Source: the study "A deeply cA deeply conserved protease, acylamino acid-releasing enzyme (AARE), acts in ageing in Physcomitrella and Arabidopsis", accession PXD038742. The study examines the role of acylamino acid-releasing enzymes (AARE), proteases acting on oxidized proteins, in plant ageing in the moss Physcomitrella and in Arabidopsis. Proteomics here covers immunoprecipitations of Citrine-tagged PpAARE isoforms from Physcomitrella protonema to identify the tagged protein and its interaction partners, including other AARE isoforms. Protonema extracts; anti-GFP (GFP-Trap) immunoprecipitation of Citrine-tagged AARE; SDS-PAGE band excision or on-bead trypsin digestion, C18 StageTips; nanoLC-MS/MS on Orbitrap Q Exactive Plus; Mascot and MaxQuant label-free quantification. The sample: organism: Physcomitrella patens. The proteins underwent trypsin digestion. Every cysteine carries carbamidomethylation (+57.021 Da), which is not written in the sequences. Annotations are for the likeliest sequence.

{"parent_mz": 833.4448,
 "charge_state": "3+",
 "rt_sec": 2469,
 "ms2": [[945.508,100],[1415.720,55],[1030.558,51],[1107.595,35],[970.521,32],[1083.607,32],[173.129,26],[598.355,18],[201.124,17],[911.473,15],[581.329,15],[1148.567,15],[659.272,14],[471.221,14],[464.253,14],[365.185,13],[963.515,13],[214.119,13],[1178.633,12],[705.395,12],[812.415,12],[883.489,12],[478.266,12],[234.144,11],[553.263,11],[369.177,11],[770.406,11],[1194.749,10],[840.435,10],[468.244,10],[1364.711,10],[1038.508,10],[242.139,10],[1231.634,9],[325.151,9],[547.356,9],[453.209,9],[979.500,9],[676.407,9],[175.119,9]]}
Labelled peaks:
234.144 y2 +SK
365.185 y3 +M
464.253 y4 +V
676.407 y6 +VL
945.508 y9 +PGD
1231.634 y12 +GTQ
1415.720 y14 +PS
201.124 b2 +TV
970.521 b9
1083.607 b10 +I
369.177 b4-H2O
468.244 b5-H2O
173.129 a2
471.221 internal-PSGTQ
581.329 internal-PGDVLV
ID: TVEGVKDLQIPSGTQPGDVLVMSK (fairly confident)
Modified residues: none
Monoisotopic mass: 2497.3098 Da
Mass error: +1.1 ppm
Matched intensity: 51%
Bond coverage: 9 of 23
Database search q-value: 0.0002
Order taken from the database: T1-V2, E3-Q9, P11-S12, G13-Q15, P16-D18, V19-L20, S23-K24